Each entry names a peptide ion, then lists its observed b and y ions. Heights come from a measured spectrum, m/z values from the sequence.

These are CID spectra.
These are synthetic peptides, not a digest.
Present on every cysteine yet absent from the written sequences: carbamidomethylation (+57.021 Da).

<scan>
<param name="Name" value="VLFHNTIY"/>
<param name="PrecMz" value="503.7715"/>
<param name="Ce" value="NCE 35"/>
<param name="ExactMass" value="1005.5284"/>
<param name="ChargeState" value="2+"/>
<mz_values>182.081 213.160 249.147 295.165 356.692 396.213 397.695 413.235 454.237 497.287 611.330 712.378 794.383 825.462</mz_values>
<intensity_values>56 3 1 9 5 6 2 42 1 3 2 12 7 100</intensity_values>
<assignment>"y1" "b2" "b4++" "y2" "b6++" "y3" "y6++" "b7++" "y7++" "b4" "b5" "b6" "y6" "b7"</assignment>
</scan>

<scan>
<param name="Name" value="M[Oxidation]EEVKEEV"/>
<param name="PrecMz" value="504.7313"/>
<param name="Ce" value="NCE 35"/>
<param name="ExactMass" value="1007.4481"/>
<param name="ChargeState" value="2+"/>
<mz_values>247.129 277.085 376.171 381.671 406.128 446.192 603.335 633.291 732.377 762.334 861.420 891.376</mz_values>
<intensity_values>4 41 6 4 73 100 69 4 76 20 8 66</intensity_values>
<assignment>"y2" "b2" "y3" "b6++" "b3" "b7++" "y5" "b5" "y6" "b6" "y7" "b7"</assignment>
</scan>

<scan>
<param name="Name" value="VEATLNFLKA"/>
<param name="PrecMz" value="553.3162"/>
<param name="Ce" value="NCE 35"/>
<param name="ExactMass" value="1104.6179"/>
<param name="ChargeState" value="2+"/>
<mz_values>218.150 229.118 300.155 331.234 401.203 439.261 478.302 503.782 508.792 514.287 592.345 628.330 705.429 775.398 806.477 877.514 888.483 1006.557</mz_values>
<intensity_values>12 27 8 4 4 4 9 6 16 11 17 6 16 6 22 100 27 6</intensity_values>
<assignment>"y2" "b2" "b3" "y3" "b4" "y8++" "y4" "y9++" "b9++" "b5" "y5" "b6" "y6" "b7" "y7" "y8" "b8" "y9"</assignment>
</scan>

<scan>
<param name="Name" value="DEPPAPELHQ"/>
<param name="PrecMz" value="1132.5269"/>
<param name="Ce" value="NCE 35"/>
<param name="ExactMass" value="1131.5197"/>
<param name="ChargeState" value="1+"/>
<mz_values>623.315 694.352 791.405 849.399 888.457 986.458 1017.500</mz_values>
<intensity_values>14 3 4 4 100 19 10</intensity_values>
<assignment>"y5" "y6" "y7" "b8" "y8" "b9" "y9"</assignment>
</scan>

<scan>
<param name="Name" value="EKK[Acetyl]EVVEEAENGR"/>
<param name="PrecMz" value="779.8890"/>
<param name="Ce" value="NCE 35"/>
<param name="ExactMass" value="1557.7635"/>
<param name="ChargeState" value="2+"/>
<mz_values>232.140 258.145 346.183 428.250 475.226 507.261 546.263 557.293 566.267 651.320 656.361 664.322 675.306 715.368 755.430 804.348 884.472 903.417 1002.485 1013.515 1084.552 1131.528 1213.595 1301.633 1384.659</mz_values>
<intensity_values>4 13 17 26 13 3 49 13 1 14 16 11 44 87 20 94 10 100 50 13 9 58 5 59 2</intensity_values>
<assignment>"y2" "b2" "y3" "b3" "y4" "b8++" "y5" "b4" "y10++" "y11++" "b5" "b11++" "y6" "y12++" "b6" "y7" "b7" "y8" "y9" "b8" "b9" "y10" "b10" "y11" "b12"</assignment>
</scan>

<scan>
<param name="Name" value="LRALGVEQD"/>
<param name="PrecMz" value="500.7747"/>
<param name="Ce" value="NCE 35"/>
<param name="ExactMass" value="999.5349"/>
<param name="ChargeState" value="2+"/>
<mz_values>227.660 262.103 270.192 305.705 341.230 370.227 391.146 434.256 444.233 454.314 490.214 511.335 547.236 610.404 660.320 731.357 739.446 867.505 887.458</mz_values>
<intensity_values>1 21 9 2 5 18 27 84 14 26 4 7 16 100 5 10 50 6 6</intensity_values>
<assignment>"b4++" "y2" "b2" "b6++" "b3" "b7++" "y3" "b8++" "y8++" "b4" "y4" "b5" "y5" "b6" "y6" "y7" "b7" "b8" "y8"</assignment>
</scan>